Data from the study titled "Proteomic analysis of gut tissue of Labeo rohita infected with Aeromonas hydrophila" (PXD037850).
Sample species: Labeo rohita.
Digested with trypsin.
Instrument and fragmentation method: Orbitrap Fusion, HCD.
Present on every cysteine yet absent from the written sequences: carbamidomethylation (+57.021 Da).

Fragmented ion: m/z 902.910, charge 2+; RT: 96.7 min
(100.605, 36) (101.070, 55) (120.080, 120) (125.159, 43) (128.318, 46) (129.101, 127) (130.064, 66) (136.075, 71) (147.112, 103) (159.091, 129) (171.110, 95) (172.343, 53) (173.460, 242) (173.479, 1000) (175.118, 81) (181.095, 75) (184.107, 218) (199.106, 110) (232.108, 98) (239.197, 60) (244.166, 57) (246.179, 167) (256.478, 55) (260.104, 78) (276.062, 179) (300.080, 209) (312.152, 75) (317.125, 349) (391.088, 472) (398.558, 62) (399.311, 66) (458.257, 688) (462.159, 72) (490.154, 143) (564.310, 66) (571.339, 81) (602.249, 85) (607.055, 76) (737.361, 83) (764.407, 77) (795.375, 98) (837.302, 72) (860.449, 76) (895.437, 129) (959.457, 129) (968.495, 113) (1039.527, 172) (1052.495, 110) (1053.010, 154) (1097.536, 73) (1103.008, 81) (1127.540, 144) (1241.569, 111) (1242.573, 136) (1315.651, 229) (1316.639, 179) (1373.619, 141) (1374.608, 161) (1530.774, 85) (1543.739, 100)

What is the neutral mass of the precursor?
In daltons, 1803.805, from (m/z − 1.00728) × 2.

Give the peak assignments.
- 120.08: imm F
- 129.10: y1-H2O+
- 136.08: imm Y
- 147.11: y1+
- 246.18: y2+
- 276.06: b2+
- 312.15: int. PDV
- 391.09: b3+
- 458.26: y4+
- 462.16: a4+
- 490.15: b4+
- 571.34: y5+
- 837.30: b7+
- 968.50: y8+
- 1039.53: y9+
- 1315.65: y11+

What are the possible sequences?
DCDVFEAYSFIPDVK - very high